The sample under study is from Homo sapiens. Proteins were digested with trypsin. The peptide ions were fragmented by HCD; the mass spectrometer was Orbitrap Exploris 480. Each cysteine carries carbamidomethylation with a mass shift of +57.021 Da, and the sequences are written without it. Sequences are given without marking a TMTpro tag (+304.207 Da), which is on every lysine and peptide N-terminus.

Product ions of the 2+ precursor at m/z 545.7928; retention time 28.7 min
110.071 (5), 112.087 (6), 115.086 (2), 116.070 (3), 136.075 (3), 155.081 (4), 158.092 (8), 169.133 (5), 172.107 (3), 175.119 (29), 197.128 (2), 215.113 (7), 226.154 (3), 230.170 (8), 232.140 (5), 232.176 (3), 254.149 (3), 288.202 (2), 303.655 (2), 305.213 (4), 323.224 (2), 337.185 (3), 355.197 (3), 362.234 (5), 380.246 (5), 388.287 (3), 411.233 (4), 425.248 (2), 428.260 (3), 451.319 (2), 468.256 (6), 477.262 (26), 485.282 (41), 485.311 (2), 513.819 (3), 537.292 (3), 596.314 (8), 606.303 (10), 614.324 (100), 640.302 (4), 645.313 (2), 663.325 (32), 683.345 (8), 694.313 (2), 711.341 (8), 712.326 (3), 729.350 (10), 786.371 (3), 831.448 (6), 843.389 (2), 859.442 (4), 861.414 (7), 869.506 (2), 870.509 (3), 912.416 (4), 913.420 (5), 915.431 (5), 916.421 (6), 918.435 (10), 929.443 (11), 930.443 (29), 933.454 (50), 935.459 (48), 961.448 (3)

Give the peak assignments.
175.12 is y1 +R | 232.14 is y2 +G | 428.26 is y4 +PV | 485.28 is y5 +G | 614.32 is y6 +Q[Deamidated] | 729.35 is y7 +D | 362.23 is b1 +G | 477.26 is b2 +D | 606.30 is b3 +Q[Deamidated] | 663.33 is b4 +G | 859.44 is b6 +PV | 158.09 is y1-NH3 | 215.11 is y2-NH3 | 411.23 is y4-NH3 | 468.26 is y5-NH3 | 711.34 is y7-H2O | 712.33 is y7-NH3 | 645.31 is b4-H2O | 831.45 is a6 | 155.08 is internal-GP | 169.13 is internal-PV-CO | 197.13 is internal-PV | 254.15 is internal-GPV | 112.09 is imm R-NH3 | 305.21 is intact tag

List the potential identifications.
  GDQ[Deamidated]GPVGR | 99%

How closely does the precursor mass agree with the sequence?
The error is -2.6 ppm relative to the theoretical m/z of 545.7942.

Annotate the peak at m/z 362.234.
m/z 362.234: b1, the first residue (G), charge 1+.